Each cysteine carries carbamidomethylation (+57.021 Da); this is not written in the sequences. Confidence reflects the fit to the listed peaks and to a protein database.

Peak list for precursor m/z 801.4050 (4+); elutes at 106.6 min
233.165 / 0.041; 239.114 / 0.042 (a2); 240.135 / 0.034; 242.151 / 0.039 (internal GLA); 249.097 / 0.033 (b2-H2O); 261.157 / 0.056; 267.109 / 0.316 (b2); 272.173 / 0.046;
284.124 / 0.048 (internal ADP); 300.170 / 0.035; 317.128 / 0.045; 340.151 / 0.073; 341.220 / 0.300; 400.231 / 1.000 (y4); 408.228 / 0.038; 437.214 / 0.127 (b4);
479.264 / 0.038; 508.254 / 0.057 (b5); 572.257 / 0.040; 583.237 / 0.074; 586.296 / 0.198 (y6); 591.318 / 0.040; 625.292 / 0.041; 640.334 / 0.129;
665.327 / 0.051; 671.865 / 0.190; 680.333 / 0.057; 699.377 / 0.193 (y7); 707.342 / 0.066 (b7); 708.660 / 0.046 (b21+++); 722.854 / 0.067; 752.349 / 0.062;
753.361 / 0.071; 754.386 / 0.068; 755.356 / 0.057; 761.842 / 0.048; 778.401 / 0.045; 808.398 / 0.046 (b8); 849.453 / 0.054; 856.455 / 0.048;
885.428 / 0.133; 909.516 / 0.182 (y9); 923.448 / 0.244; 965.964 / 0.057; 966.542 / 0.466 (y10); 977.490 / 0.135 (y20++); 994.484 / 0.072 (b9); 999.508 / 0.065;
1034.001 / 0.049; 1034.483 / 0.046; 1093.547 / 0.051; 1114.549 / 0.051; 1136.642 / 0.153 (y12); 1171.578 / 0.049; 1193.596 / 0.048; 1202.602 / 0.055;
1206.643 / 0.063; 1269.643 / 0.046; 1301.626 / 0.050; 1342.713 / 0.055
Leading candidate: HEGLAQATWAALDHWGAGGHGIGPLIADPAGR
Match probability: 0.90
Molecular formula: C143H212N44O41; Calculated monoisotopic mass: 3201.5857 Da; Backbone bonds with an ion: 14 of 31; Protein's organism: Paracoccus denitrificans; Neutral mass: 3201.591 Da

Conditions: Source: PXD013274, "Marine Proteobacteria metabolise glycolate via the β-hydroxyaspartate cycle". This sample is of Paracoccus denitrificans PD1222 origin. Recorded for this sample: strain: PD1222; material: cells; time: mid-exponential phase; extract: SDS lysate, tryptic peptides (SP3). Enzyme: trypsin. MS used: Q Exactive.